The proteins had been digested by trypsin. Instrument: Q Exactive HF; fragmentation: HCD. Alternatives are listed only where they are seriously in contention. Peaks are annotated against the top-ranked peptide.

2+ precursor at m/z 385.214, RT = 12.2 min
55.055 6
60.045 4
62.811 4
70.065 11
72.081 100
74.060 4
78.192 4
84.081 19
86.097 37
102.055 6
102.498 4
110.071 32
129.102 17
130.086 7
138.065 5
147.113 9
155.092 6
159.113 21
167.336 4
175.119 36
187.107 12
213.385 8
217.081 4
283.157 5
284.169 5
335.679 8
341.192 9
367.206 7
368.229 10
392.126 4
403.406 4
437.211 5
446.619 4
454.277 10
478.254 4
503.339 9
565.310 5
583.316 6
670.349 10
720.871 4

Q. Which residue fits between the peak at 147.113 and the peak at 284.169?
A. The gap is 137.056, which matches histidine (H), residue mass 137.059.

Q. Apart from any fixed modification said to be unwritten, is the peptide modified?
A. No reportable modification.

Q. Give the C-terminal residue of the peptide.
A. The residue is lysine (K).

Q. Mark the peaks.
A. imm(S) = 60.045 | imm(V) = 72.081 | imm(K-NH3) = 84.081 | imm(L/I) = 86.097 | imm(E) = 102.055 | imm(H) = 110.071 | y1-H2O+ = 129.102 | y1-NH3+ = 130.086 | y1+ = 147.113 | a2+ = 159.113 | b2+ = 187.107 | internal SE = 217.081 | y5-H2O++ = 283.157 | y2+ = 284.169 | y6++ = 335.679 | y3+ = 341.192 | internal ELGH = 437.211 | y4+ = 454.277 | y5-H2O+ = 565.310 | y5+ = 583.316 | y6+ = 670.349

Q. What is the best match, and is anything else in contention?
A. VSELGHK (almost certain, 99%)

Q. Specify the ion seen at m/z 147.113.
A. At m/z 147.113 the ion is y1+, which denotes the last residue (K), charge 1+.

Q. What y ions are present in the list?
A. y1, y2, y3, y4, y5 and y6.

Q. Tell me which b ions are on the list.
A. b2.